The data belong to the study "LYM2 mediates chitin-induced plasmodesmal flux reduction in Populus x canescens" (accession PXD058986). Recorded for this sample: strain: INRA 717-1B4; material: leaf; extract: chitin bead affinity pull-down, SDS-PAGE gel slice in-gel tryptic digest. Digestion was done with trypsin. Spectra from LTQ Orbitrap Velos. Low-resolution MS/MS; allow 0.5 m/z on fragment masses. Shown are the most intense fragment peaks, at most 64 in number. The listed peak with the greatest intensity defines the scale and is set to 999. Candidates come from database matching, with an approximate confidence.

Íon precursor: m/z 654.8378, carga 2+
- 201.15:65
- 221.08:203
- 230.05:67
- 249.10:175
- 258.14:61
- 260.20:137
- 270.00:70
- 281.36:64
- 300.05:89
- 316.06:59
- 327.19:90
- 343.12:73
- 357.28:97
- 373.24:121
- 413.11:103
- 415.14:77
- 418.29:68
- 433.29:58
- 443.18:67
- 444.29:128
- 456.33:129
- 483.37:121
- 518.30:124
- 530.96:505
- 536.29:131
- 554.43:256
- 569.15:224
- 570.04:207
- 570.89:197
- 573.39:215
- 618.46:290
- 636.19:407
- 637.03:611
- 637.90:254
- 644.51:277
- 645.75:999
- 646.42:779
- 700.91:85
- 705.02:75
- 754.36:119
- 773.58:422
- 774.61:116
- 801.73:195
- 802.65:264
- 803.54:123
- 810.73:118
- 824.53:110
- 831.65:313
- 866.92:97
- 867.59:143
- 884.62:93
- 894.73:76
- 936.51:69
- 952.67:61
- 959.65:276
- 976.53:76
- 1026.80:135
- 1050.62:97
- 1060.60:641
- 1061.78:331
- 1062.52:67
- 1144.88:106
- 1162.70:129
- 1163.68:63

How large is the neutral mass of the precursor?
1307.661 Da [(m/z − 1.00728) × 2].

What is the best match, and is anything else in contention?
TFTE[+57.0215]EAEALLK, probability 0.90

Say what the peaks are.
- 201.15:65 unassigned
- 221.08:203 a(2)
- 230.05:67 unassigned
- 249.10:175 b(2)
- 258.14:61 unassigned
- 260.20:137 y(2)
- 270.00:70 unassigned
- 281.36:64 unassigned
- 300.05:89 unassigned
- 316.06:59 unassigned
- 327.19:90 unassigned
- 343.12:73 unassigned
- 357.28:97 unassigned
- 373.24:121 y(3)
- 413.11:103 unassigned
- 415.14:77 unassigned
- 418.29:68 unassigned
- 433.29:58 unassigned
- 443.18:67 unassigned
- 444.29:128 y(4)
- 456.33:129 unassigned
- 483.37:121 unassigned
- 518.30:124 b(4)-H2O
- 530.96:505 y(9)^2
- 536.29:131 b(4)
- 554.43:256 unassigned
- 569.15:224 unassigned
- 570.04:207 unassigned
- 570.89:197 unassigned
- 573.39:215 y(5)
- 618.46:290 unassigned
- 636.19:407 unassigned
- 637.03:611 unassigned
- 637.90:254 unassigned
- 644.51:277 y(6)
- 645.75:999 prec-H2O^2
- 646.42:779 unassigned
- 700.91:85 unassigned
- 705.02:75 unassigned
- 754.36:119 unassigned
- 773.58:422 y(7)
- 774.61:116 y(7) isotope
- 801.73:195 unassigned
- 802.65:264 unassigned
- 803.54:123 unassigned
- 810.73:118 unassigned
- 824.53:110 unassigned
- 831.65:313 unassigned
- 866.92:97 unassigned
- 867.59:143 unassigned
- 884.62:93 unassigned
- 894.73:76 unassigned
- 936.51:69 b(8)
- 952.67:61 unassigned
- 959.65:276 y(8)
- 976.53:76 unassigned
- 1026.80:135 unassigned
- 1050.62:97 unassigned
- 1060.60:641 y(9)
- 1061.78:331 y(9) isotope
- 1062.52:67 unassigned
- 1144.88:106 unassigned
- 1162.70:129 b(10)
- 1163.68:63 b(10) isotope

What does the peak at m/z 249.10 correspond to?
m/z 249.10, ion b(2), the first 2 residues (TF), charge 1+.

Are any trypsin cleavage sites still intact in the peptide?
There are none.